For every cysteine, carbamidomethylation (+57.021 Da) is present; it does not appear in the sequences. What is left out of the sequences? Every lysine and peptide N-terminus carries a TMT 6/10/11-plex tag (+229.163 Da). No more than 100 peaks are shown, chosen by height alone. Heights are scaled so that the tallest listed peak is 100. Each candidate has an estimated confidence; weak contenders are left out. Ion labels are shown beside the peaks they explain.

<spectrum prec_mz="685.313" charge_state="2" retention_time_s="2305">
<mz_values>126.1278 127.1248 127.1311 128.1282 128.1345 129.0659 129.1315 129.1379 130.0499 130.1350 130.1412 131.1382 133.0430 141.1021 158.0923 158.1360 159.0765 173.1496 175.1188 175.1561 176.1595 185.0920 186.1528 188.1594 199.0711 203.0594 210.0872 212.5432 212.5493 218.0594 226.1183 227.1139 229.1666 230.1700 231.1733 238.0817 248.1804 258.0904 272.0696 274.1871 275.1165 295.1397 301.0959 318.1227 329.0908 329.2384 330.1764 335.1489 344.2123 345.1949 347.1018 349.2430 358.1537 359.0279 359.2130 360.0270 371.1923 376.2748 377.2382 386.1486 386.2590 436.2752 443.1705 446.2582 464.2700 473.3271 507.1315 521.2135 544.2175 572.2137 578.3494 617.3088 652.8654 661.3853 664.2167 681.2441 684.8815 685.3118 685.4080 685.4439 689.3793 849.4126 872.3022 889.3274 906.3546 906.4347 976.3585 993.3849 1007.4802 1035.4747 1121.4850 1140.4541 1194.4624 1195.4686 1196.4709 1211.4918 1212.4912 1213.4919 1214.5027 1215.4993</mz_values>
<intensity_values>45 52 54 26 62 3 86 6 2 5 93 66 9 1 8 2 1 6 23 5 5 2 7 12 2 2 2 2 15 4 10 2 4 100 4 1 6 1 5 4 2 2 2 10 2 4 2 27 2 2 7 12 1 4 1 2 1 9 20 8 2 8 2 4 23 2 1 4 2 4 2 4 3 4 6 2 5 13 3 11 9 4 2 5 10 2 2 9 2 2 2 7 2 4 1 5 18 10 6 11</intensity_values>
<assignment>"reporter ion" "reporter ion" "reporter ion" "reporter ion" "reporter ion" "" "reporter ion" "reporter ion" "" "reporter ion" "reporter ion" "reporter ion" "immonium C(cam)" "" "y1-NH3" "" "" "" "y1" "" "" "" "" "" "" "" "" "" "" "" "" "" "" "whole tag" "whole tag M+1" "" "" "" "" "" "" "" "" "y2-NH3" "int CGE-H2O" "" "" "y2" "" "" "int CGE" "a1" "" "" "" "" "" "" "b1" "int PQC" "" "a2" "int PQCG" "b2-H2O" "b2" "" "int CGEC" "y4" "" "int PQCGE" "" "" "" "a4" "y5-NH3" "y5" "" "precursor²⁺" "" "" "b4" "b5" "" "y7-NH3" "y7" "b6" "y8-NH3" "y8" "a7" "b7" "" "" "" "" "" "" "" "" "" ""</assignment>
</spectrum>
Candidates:
#1 FSPQCGECR (prob. 99%)
Modified residues: only the fixed ones | Formula: C53[13C]4H89N16[15N]O18S2 | Calculated mass: 1368.6117 Da | Explained intensity: 78% | Source protein: Alcohol dehydrogenase 1 (Adh1, P00329) | Residues: 94-102 | Protein's organism: Mus musculus

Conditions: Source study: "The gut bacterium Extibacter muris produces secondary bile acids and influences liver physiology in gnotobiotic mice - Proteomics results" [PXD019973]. Sample species: Mus musculus. Recorded for this sample: material: liver. Proteins were proteolysed with trypsin. MS/MS acquired on Q Exactive HF.